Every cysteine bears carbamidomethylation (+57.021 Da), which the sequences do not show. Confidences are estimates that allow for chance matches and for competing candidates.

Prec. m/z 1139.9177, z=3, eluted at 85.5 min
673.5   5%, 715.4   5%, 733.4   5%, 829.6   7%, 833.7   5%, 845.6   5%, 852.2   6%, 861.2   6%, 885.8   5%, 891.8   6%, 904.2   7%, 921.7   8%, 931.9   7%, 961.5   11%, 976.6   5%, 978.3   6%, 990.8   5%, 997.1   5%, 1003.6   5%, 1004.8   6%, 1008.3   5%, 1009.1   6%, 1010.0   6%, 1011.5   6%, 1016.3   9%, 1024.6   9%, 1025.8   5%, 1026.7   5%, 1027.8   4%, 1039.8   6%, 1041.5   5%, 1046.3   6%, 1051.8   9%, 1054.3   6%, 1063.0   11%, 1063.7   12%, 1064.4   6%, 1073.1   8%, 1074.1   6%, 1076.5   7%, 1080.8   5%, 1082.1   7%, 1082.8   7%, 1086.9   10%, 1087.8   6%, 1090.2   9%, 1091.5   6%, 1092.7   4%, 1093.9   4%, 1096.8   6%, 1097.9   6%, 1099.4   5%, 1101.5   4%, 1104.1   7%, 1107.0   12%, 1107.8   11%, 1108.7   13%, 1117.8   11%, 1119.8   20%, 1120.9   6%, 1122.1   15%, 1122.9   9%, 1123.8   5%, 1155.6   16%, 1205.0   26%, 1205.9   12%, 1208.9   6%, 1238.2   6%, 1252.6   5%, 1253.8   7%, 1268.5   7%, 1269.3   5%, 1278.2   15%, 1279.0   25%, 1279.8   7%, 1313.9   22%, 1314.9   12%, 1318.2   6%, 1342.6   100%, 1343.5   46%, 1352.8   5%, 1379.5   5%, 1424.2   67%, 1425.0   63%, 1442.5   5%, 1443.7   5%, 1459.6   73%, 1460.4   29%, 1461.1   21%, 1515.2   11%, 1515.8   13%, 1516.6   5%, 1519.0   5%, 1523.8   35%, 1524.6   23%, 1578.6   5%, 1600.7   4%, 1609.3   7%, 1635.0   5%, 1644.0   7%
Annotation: y25²⁺ 1342.6; y27²⁺ 1459.6; y26²⁺ 1424.2; y28²⁺ 1523.8; y22²⁺ 1205.0; y23²⁺ 1279.0; y21²⁺ 1155.6; y19²⁺ 1063.7; y28³⁺ 1016.3; y12 1352.8; y9 1003.6
Likeliest peptide: VTGLQAYGAFVALDEETQ[Deamidated]GLVHISEVTHGFVK with an M+1 precursor (very likely)
PTMs: deamidation on Q18
Calculated mass: 3415.7300 Da
Explained intensity: 32%
Bond coverage: 10 of 31
Protein match: General stress protein 13 (yugI, P80870)
Position in protein: 15-46
Taxon: Bacillus subtilis
Precursor neutral mass: 3416.731 Da (M+1 peak)
Residues whose order the peaks leave open: V1-L4, G8-A9, A12-L13, D14-L20, V21-I23, S24-K32

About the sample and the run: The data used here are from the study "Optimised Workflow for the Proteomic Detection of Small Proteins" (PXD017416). The biological material was derived from Bacillus subtilis subsp. subtilis str. 168. Experimental condition: strain: 168 trp+; material: cells (intracellular proteins); extract: Lys-C digest; method: LTQ Orbitrap Elite, CID. Spectra were acquired by CID fragmentation. Fragment tolerance: 0.5 m/z.